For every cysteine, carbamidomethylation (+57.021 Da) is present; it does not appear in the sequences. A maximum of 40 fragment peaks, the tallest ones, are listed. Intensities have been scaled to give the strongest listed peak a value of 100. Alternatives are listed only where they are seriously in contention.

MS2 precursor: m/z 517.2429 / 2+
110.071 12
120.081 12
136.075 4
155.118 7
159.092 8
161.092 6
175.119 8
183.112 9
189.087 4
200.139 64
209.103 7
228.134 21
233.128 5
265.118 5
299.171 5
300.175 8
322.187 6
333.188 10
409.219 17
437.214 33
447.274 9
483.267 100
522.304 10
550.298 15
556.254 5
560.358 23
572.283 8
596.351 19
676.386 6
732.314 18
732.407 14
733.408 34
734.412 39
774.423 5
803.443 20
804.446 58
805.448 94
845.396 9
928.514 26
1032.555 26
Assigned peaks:
175.119: y1
322.187: y2
572.283: y4
732.314: y5
845.396: y6
189.087: b2
161.092: a2
120.081: imm(F)
136.075: imm(Y)
Best match: TSLCSYFR
Reliability: 0.90
Alternative assignments: none
Formula: C45H68N12O14S
Precursor error: +1.3 ppm
Intensity explained: 10%
Cleavages seen: 5 of 7
Observed mass: 1032.471 Da
Residues the ladder does not order: T1-S2, S5-Y6

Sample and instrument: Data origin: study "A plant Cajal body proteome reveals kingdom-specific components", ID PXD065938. The biological source of the sample is Nicotiana benthamiana. Experimental condition: material: leaf nuclear fractions and isolated Cajal bodies; extract: fluorescence-activated sorted nuclei and particles, crosslink reversed; method: label-free, Orbitrap Exploris 480, top20 HCD; pooled peak list. Digestion enzyme: trypsin. Processing: isotope clusters collapsed and converted to charge 1; other peaks left as measured.